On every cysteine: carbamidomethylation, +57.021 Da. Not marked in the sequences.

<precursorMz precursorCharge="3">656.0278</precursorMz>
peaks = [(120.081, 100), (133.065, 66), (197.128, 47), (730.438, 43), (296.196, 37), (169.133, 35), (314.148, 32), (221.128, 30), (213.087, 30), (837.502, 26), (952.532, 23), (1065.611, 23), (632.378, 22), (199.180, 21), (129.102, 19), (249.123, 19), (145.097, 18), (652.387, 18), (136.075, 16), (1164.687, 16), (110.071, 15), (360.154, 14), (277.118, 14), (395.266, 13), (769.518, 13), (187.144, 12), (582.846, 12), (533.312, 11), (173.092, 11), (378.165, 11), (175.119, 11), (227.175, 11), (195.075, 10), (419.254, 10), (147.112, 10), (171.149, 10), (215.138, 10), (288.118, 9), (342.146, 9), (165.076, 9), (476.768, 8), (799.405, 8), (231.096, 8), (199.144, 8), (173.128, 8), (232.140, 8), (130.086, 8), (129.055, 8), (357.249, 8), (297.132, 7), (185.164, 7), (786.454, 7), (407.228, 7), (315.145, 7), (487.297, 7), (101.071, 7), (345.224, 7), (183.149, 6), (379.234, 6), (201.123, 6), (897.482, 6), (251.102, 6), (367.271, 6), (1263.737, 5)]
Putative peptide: [+42.0106]-STFEPVVVIDGKGHLLGR, secure, 99%
Modifications: acetylation on the N-terminus; Molecular formula: C89H144N24O26; Calculated monoisotopic mass: 1965.0684 Da; Precursor error: -3.5 ppm; Bond coverage: 12 of 17; From protein: Ribosomal 60S subunit protein L16A (DASC09_026570, A0AAV5QLA8)
What each peak is:
- y1, 175.119
- y2, 232.140
- y3, 345.224
- y6, 652.387
- y8, 837.502
- y8(2+), 419.254
- y9, 952.532
- y9(2+), 476.768
- y10, 1065.611
- y10(2+), 533.312
- y11, 1164.687
- y11(2+), 582.846
- y12, 1263.737
- y12(2+), 632.378
- y14(2+), 730.438
- b2, 231.096
- b3, 378.165
- y15-NH3(2+), 786.454
- b2-H2O, 213.087
- b3-H2O, 360.154
- int PV-CO, 169.133
- int VV-CO, 171.149
- int PV, 197.128
- int VV, 199.144
- int LL-CO, 199.180
- int TF-CO, 221.128
- int LL, 227.175
- int TF, 249.123
- int FE, 277.118
- int PVV, 296.196
- int PVVV, 395.266
- imm. H, 110.071
- imm. F, 120.081

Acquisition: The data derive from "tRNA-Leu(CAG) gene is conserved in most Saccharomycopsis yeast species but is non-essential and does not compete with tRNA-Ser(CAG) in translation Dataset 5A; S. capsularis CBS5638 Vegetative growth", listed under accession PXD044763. Sampled organism(s): Saccharomycopsis capsularis. The sample: strain: CBS5638; material: cells; time: 3 days (vegetative growth); medium: YPD agar. Proteolysis: trypsin. Instrument: Q Exactive; fragmentation: HCD.